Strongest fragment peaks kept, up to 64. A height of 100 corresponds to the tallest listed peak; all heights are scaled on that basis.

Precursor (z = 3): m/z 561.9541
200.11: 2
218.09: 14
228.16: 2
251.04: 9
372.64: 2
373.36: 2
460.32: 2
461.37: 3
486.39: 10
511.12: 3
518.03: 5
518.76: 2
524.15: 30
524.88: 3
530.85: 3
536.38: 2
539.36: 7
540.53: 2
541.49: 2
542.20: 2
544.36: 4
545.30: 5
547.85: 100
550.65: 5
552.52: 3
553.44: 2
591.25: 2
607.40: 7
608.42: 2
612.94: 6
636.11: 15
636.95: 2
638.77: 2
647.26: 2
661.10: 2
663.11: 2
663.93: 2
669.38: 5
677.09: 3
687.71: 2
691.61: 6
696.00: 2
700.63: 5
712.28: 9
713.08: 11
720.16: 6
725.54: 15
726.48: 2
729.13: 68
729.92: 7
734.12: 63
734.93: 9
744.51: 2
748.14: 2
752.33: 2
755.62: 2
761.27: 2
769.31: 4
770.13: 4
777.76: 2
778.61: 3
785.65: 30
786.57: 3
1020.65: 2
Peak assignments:
218.09 → y2 +AK
460.32 → y4 +IE
607.40 → y5 +F
1020.65 → y8 +FEH
636.11 → y10^2 +HL
700.63 → y11^2 +E
729.13 → y12^2 +G
486.39 → y12^3
785.65 → y13^2 +L
524.15 → y13^3
228.16 → b2 +[Carbamyl]-AL
539.36 → b9^2
612.94 → b10^2 +F
669.38 → b11^2 +I
734.12 → b12^2 +E
608.42 → y5 13C
Best hit: [Carbamyl]-ALGEHLFEHFIEAK
ID confidence: 85%
Next best: none in contention
PTMs: carbamylation on the N-terminus
Molecular formula: C78H114N20O22
Intensity explained: 49%
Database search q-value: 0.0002
Source protein: Glutamine synthetase (glnA, P12425)
Measured neutral mass: 1682.840 Da
Order taken from the database: H5-L6, F7-H9, A13-K14

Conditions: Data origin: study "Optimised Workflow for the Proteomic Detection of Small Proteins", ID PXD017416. The biological material was derived from Bacillus subtilis subsp. subtilis str. 168. Sample conditions: strain: 168 trp+; material: cells; extract: Lys-C digest; method: LTQ Orbitrap Elite, CID. Precursors were fragmented using CID. Fragment masses are of low resolution, good to about 0.5 m/z.